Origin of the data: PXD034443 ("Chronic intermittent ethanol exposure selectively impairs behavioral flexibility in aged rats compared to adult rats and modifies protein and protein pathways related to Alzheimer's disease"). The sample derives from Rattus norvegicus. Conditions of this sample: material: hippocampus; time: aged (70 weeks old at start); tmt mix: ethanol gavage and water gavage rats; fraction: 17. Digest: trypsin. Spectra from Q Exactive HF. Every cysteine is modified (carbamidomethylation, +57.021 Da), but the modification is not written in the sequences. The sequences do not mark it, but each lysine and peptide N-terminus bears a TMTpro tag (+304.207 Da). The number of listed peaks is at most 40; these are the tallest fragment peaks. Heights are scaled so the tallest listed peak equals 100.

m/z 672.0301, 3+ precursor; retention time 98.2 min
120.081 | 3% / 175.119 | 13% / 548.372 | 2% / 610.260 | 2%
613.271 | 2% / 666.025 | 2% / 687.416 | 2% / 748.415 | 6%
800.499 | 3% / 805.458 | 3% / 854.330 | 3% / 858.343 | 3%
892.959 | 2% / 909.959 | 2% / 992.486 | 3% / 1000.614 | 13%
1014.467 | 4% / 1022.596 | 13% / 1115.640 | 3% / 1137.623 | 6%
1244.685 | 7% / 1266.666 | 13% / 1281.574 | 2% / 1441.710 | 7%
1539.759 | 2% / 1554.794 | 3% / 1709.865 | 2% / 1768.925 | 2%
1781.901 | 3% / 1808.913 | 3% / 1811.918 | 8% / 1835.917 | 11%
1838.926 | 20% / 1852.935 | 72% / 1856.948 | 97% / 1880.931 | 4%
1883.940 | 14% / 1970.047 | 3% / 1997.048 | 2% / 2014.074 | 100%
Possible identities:
  GLGTDEDSILNLLTAR, carrying a sodium ion in place of a proton (+21.982 Da) at an undetermined site: 0.90
Fragment assignments: y1 (175.12), y6 (687.42), y7 (800.50), y9 (1000.61), y10 (1137.62), y11 (1266.67), y14 (1539.76), b5 (748.42), b7 (1014.47), b11 (1441.71), b12 (1554.79), b14 (1768.93), parent-18^3 (666.03), parent (2014.07)